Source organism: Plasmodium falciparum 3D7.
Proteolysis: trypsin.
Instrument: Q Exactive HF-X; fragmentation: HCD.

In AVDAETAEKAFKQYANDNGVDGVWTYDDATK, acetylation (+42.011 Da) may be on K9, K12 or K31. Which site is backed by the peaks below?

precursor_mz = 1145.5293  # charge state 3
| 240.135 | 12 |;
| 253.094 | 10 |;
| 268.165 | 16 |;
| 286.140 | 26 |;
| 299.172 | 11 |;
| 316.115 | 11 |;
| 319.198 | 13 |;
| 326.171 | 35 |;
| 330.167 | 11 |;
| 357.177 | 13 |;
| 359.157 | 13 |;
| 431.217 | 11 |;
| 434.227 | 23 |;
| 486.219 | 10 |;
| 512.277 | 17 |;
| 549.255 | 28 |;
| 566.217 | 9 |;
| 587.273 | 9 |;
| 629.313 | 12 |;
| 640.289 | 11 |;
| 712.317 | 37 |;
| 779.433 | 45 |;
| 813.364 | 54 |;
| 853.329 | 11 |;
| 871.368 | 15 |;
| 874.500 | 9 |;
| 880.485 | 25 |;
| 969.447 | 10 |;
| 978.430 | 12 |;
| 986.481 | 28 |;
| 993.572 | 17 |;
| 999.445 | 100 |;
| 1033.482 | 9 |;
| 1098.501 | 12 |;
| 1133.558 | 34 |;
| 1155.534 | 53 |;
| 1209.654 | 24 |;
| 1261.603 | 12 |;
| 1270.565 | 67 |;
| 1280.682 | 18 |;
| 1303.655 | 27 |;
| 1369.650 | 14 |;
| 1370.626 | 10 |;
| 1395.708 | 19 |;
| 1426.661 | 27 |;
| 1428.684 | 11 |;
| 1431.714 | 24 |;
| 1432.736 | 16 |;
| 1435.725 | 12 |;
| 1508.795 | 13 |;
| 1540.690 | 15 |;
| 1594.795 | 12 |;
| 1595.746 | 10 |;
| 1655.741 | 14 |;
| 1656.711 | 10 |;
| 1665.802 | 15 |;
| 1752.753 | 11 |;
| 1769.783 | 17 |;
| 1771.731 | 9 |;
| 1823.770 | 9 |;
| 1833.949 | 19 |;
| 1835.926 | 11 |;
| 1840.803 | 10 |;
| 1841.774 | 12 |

The modification is assigned to K12: AVDAETAEKAFK(+42.01)QYANDNGVDGVWTYDDATK. Judged by b10 at 986.481 and b11 at 1133.558, the fit is to K12 and not to K9. On the basis of y7 at 813.364, y8 at 999.445 and y11 at 1270.565, the site that fits is K12, not K31.

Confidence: fairly high
What each peak is: {"y3": 319.20, "y4": 434.23, "y5": 549.26, "y6": 712.32, "y7": 813.36, "y8": 999.45, "y9": 1098.50, "y10": 1155.53, "y11": 1270.57, "y12": 1369.65, "y13": 1426.66, "y14": 1540.69, "y15": 1655.74, "y16": 1769.78, "y17": 1840.80, "b3": 286.14, "b4": 357.18, "b5": 486.22, "b6": 587.27, "b10": 986.48, "b11": 1133.56, "b12": 1303.66, "b13": 1431.71, "b14": 1594.80, "b15": 1665.80, "b19²⁺": 1033.48, "y16-NH3": 1752.75, "y17-NH3": 1823.77, "b7-H2O": 640.29, "b10-NH3": 969.45, "internal K(+42.01)Q": 299.17, "internal DAE": 316.12}